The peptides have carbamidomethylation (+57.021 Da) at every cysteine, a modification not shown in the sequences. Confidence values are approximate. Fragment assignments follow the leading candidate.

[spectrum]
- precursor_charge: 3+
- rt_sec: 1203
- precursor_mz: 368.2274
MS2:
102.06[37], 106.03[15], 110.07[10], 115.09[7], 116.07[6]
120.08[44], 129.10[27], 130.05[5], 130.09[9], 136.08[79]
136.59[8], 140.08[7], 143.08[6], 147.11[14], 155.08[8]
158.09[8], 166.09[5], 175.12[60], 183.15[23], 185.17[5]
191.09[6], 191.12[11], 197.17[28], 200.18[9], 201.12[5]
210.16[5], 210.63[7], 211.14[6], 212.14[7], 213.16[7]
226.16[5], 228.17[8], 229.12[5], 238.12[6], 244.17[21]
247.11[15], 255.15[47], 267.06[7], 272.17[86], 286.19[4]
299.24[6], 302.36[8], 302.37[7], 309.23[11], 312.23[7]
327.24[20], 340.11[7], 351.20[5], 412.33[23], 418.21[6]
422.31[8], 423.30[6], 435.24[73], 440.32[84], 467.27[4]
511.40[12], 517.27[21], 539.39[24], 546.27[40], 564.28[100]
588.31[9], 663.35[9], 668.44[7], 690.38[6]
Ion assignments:
  175.12 y1+
  272.17 y2+
  136.59 y2++
  435.24 y3+
  564.28 y4+
  663.35 y5+
  228.17 b2+
  327.24 b3+
  440.32 b4+
  539.39 b5+
  668.44 b6+
  158.09 y1-NH3+
  255.15 y2-NH3+
  418.21 y3-NH3+
  546.27 y4-H2O+
  210.16 b2-H2O+
  211.14 b2-NH3+
  309.23 b3-H2O+
  422.31 b4-H2O+
  423.30 b4-NH3+
  200.18 a2+
  299.24 a3+
  412.33 a4+
  511.40 a5+
  185.17 int VL-CO
  201.12 int VE-CO
  213.16 int VL
  229.12 int VE
  312.23 int VVL
  102.06 imm. E
  136.08 imm. Y
Candidate: KVVLVEYPR
Confidence in the match: 0.99
Also possible: nothing close
Chemical formula: C52H87N13O13
Calculated mass: 1101.6546 Da
Backbone bonds with an ion: 7 of 8
Order not shown by the fragments: K1-V2

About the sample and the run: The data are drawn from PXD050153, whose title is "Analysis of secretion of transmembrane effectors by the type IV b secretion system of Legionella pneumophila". The sample derives from Legionella pneumophila. The proteins underwent trypsin digestion. Instrument: Q Exactive, HCD.